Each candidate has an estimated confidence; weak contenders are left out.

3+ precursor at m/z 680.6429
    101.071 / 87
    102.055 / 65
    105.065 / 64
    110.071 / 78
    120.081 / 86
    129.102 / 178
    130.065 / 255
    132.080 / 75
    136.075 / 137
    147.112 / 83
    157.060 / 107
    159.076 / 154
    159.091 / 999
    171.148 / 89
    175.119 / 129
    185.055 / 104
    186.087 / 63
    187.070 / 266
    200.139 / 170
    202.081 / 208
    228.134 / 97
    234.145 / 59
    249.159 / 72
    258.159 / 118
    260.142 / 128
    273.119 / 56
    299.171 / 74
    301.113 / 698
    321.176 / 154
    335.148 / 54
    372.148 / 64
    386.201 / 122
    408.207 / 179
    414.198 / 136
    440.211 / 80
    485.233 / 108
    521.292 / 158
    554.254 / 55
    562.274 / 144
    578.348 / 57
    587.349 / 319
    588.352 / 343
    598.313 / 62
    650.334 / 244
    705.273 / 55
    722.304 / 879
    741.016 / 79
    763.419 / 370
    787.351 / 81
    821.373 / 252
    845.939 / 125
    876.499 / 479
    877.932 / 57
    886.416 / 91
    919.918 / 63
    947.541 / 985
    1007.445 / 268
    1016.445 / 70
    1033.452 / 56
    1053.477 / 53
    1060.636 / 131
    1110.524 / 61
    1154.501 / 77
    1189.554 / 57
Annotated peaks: imm. E (102.06); imm. W (159.09); y1 (175.12); b2-NH3 (185.06); b2 (202.08); y2 (335.15); y4 (562.27); y5-NH3 (705.27); y5 (722.30); b7 (787.35); y6 (821.37); b8 (886.42); y14^2 (919.92); y7 (1007.45); b9-NH3 (1016.45); b9 (1033.45); y8 (1154.50); y9-CH4SO (1189.55)
Sequences that fit: {"SNNEDKVVM[Oxidation]WVC[Carbamidomethyl]NLC[Carbamidomethyl]R": "secure"}
Modifications: oxidation on M9, carbamidomethylation on C12 and carbamidomethylation on C15
Molecular formula: C83H134N26O28S3
Calculated monoisotopic mass: 2038.9023 Da
Precursor mass error: +2.2 ppm
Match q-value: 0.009
Measured neutral mass: 2038.907 Da
Order not shown by the fragments: S1-N2, N3-V7, N13-L14
Likely interfering peptide: DANIALLELSSSK (2+), giving y1 (147.11); b2 (187.07); y2 (234.15); b3 (301.11); y3 (321.18); y4 (408.21); b4 (414.20); b5 (485.23); y5 (521.29); b6 (598.31); y6 (650.33); y7 (763.42); y8 (876.50); y9 (947.54)

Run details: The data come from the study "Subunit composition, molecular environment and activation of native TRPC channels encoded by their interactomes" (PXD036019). Species in the dataset: Mus musculus and Rattus norvegicus. The sample: material: brain plasma membrane-enriched fraction; genotype: TRPC1 knockout; treatment: affinity purification with anti-TRPC1 antibodies (1A+1B); extract: solubilised in ComplexioLyte CL-91. Digestion protease: trypsin.